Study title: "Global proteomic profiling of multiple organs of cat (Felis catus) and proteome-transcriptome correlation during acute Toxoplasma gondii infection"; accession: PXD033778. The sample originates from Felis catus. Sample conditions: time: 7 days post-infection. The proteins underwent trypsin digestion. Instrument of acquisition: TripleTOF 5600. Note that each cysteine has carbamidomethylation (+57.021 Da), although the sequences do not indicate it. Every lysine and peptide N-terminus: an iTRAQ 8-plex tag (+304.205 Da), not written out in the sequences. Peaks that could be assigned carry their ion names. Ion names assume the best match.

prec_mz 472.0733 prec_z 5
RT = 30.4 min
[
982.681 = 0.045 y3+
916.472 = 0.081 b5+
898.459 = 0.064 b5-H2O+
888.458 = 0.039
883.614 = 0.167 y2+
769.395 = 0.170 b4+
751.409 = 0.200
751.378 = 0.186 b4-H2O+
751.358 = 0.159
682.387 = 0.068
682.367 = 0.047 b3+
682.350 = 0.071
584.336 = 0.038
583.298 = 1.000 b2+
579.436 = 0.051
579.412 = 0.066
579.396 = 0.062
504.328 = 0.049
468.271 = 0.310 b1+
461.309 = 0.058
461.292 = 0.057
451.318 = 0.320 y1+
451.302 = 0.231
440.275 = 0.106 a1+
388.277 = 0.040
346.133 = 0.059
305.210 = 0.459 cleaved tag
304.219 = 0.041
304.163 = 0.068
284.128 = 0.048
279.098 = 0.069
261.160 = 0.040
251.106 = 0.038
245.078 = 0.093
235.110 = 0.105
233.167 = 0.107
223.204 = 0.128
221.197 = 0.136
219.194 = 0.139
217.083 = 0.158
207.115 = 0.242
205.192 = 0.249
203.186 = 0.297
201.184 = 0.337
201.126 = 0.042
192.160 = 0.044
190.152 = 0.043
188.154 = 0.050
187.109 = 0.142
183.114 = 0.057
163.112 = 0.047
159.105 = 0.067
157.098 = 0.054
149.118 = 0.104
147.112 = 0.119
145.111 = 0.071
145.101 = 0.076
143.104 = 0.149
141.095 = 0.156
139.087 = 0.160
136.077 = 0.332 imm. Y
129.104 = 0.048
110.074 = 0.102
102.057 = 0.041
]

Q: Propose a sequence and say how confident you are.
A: YDVSFITDEVKK
Estimated probability: 99%

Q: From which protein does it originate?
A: Microsomal triglyceride transfer protein large subunit (MTTP, A0ABI7ZNJ9), residues 511 to 522.